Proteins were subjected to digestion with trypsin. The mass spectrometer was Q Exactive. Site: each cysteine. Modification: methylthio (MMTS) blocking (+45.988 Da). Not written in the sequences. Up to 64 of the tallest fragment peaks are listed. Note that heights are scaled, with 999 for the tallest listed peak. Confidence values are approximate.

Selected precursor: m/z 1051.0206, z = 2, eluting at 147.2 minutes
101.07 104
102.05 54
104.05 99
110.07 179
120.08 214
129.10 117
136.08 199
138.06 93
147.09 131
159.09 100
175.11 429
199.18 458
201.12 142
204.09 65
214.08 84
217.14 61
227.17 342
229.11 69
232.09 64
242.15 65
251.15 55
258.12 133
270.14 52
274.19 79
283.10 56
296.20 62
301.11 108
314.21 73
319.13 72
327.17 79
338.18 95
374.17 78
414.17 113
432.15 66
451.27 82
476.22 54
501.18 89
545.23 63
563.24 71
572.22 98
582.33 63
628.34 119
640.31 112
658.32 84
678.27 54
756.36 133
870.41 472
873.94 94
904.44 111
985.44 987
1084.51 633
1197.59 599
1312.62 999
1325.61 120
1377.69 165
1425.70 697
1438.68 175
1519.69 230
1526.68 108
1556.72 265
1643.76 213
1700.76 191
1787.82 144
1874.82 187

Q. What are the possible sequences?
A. LLSSGSMLDLVDNSSMLYR - 0.99

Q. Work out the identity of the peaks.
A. 1312.62: y11; 985.44: y8; 1425.70: y12; 1084.51: y9; 1197.59: y10; 870.41: y7; 199.18: a2; 1643.76: y14; 136.08: Y immonium; 1787.82: y16; 756.36: y6; 904.44: b9; 104.05: M immonium; 338.18: y2; 658.32: b7-H2O; 214.08: int(SSG-H2O); 451.27: y3; 314.21: b3; 319.13: int(SSGS); 232.09: int(SSG); 296.20: b3-H2O

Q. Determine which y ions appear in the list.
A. y2, y3, y6, y7, y8, y9, y10, y11, y12, y14 and y16.

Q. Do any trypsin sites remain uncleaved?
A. Count: 0.